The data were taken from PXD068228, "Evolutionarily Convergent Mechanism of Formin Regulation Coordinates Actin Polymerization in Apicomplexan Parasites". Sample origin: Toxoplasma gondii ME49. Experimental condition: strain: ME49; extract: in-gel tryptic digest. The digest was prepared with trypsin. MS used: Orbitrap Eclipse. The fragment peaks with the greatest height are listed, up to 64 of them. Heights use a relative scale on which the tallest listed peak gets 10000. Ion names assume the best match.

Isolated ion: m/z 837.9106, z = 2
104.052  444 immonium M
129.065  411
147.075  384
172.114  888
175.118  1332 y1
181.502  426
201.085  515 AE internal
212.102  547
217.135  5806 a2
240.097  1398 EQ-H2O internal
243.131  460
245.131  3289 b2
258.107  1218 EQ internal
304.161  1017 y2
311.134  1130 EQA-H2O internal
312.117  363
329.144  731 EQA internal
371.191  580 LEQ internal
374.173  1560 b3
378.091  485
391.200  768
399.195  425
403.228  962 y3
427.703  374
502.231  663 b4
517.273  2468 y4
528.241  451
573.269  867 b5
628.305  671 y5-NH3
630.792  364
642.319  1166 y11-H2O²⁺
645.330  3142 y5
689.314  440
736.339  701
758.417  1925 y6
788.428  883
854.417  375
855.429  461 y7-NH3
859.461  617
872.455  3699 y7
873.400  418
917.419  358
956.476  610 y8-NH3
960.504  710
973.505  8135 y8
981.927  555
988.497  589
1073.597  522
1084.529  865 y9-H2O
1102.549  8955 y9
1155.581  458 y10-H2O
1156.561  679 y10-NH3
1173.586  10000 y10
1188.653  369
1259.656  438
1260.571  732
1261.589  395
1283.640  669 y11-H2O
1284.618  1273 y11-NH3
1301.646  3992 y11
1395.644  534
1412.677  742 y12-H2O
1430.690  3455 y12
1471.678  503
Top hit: MLEQAETNLQNVER - 99%
Formula: C68H115N21O26S
Theoretical neutral mass: 1673.8043 Da
Protein: Multi-pass transmembrane protein (TGME49_267620, A0A125YH16)
Species: Toxoplasma gondii